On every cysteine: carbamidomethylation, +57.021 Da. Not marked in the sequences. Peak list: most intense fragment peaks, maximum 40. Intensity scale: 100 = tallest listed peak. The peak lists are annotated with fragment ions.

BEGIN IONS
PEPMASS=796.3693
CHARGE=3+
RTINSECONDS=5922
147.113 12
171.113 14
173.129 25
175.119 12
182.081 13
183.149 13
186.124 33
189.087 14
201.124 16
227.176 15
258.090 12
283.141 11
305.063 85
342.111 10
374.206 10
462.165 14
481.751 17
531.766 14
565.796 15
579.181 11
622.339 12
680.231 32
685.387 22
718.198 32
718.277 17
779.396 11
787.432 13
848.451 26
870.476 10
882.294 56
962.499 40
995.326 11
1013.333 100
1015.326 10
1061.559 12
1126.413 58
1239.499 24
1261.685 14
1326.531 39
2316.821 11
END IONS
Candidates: unassigned

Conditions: Source species: Mus musculus. Experimental condition: material: cerebrospinal fluid. Digestion enzyme: trypsin. Instrument: Q Exactive HF; fragmentation: HCD.